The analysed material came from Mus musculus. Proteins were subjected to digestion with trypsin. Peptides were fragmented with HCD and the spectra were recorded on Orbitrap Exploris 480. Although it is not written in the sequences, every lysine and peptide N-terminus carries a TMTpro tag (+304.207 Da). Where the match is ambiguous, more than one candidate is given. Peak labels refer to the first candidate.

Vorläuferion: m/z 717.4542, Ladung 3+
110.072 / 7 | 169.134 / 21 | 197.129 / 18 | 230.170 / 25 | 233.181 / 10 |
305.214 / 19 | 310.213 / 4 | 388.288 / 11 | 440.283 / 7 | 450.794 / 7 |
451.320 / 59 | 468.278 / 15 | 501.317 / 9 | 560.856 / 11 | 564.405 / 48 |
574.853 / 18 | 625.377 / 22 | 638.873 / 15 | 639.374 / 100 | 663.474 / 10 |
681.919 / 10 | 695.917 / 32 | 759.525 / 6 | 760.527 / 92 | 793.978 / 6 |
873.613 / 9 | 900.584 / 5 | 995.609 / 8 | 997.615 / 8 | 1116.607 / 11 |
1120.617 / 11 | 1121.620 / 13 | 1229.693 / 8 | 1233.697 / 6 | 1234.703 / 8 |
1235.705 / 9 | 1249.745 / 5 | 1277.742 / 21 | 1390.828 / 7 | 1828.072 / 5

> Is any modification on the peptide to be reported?
No, nothing to report.

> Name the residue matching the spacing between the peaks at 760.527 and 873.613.
Delta = 113.086; match: leucine or isoleucine (L/I) (residue mass 113.084).

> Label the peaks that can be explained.
y1 = 451.320; y2 = 564.405; y3 = 663.474; y4 = 760.527; y5 = 873.613; b1 = 468.278; b2 = 900.584; b2^2 = 450.794; b3^2 = 501.317; b4^2 = 574.853; b5 = 1277.742; b5^2 = 639.374; b6 = 1390.828; b6^2 = 695.917; b8^2 = 793.978; a1 = 440.283; a5 = 1249.745; internal PV-CO = 169.134; internal PV = 197.129; internal IPV = 310.213; cleaved tag = 305.214

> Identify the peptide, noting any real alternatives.
- YKTFEIPVIK, probability 99%

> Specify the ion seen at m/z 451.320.
m/z 451.320: y1, the last residue (K), charge 1+.

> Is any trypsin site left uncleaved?
The sequence shows 1: after K2.